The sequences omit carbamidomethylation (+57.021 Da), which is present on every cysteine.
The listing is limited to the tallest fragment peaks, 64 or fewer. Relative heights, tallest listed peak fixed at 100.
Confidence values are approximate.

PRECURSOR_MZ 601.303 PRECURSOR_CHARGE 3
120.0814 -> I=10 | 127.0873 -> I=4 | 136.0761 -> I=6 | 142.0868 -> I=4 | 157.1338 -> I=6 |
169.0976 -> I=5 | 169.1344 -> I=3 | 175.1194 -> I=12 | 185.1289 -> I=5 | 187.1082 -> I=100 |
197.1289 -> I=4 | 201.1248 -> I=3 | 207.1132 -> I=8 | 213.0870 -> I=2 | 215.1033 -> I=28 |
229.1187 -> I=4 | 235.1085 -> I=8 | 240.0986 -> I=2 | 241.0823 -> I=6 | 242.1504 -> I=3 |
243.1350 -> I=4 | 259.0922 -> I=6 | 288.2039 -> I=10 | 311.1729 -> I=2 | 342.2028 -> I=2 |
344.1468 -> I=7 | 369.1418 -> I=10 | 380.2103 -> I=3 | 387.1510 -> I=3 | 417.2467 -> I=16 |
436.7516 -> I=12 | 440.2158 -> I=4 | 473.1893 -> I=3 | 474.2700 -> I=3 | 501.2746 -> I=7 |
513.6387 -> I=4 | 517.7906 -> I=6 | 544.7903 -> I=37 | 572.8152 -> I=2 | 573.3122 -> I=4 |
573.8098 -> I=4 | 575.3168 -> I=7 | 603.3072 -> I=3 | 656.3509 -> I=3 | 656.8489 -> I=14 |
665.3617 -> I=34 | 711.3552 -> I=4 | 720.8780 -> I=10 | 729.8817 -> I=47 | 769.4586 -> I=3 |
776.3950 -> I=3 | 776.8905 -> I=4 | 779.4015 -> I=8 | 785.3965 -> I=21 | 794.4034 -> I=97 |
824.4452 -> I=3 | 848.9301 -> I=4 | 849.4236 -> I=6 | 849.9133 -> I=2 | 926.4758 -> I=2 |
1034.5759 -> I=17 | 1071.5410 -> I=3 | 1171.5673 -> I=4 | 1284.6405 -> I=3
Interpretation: N(+0.98)VEEQLSEIRADLER
Match probability: 99%
Next best: none found
Modifications: deamidation on N1; Molecular formula: C74H124N22O30; Share of listed intensity explained: 74%; From protein: Keratin, type I cuticular Ha8 (KRT38, O76015); Taxon: Homo sapiens; Residues the ladder does not order: N1-V2, Q5-L6, A11-D12, L13-E14
What each peak is:
  175.1194 y1
  187.1082 a2
  201.1248 int. LS
  215.1033 b2
  229.1187 int. VE
  241.0823 int. EE-H2O
  242.1504 int. QL
  243.1350 int. EI
  259.0922 int. EE
  344.1468 b3
  369.1418 int. EEQ-H2O
  380.2103 y6(2+)
  387.1510 int. EEQ
  417.2467 y3
  436.7516 y7(2+)
  473.1893 b4
  501.2746 y8(2+)
  544.7903 y9(2+)
  603.3072 y5
  656.3509 y11-H2O(2+)
  656.8489 y11-NH3(2+)
  665.3617 y11(2+)
  720.8780 y12-H2O(2+)
  729.8817 y12(2+)
  785.3965 y13-H2O(2+)
  794.4034 y13(2+)
  1071.5410 y9-NH3

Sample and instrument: The analysed material came from Homo sapiens. Acquired with HCD fragmentation.